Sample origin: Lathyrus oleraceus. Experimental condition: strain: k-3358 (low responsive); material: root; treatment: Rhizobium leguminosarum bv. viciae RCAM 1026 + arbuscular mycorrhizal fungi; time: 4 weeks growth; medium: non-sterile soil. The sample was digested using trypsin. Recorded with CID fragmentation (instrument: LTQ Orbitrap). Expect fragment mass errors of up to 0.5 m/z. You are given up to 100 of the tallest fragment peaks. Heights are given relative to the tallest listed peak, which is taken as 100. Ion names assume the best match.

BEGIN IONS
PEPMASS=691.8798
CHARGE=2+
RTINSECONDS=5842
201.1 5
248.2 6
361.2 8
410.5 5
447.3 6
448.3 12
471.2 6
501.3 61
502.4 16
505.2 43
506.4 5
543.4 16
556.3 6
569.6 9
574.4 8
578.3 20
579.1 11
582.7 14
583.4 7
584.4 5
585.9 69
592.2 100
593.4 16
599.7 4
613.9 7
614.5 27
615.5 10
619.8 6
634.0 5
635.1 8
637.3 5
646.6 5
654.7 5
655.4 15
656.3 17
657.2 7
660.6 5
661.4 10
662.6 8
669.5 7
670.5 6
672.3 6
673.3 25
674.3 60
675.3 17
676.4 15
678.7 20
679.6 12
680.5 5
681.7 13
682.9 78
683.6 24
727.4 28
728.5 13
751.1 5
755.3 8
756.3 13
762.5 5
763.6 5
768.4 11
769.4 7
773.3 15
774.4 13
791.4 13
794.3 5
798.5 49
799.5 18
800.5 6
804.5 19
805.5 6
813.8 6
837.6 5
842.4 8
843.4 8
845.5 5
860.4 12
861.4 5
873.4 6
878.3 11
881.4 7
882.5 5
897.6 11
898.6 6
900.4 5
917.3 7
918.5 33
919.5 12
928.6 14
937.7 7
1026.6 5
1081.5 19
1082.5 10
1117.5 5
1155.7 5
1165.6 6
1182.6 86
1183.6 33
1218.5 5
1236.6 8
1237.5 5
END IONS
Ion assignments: 248.2 (y2), 361.2 (y3), 448.3 (y4), 505.2 (y5), 592.2 (y6), 804.5 (y8), 918.5 (y9), 1081.5 (y10), 1182.6 (y11), 201.1 (b2), 791.4 (b7), 1236.6 (b12), 673.3 (y7-H2O), 900.4 (y9-H2O), 1165.6 (y11-NH3), 447.3 (b4-H2O), 674.3 (b6-H2O), 773.3 (b7-H2O), 860.4 (b8-H2O), 1117.5 (b11-H2O), 682.9 (p-H2O++), 506.4 (y5 isotope), 805.5 (y8 isotope), 919.5 (y9 isotope), 1082.5 (y10 isotope), 1183.6 (y11 isotope), 1237.5 (b12 isotope)
Proposed peptides:
1) TVTYNLVSGSLTK (confidence 0.99)
Mods: none | Formula: C61H103N15O21 | Protein: Nodule lectin (NLEC1, Q40987) | Residues: 183-195 | Taxon: Pisum sativum | Precursor neutral mass: 1381.745 Da | Residues the ladder does not order: T1-V2, L6-V7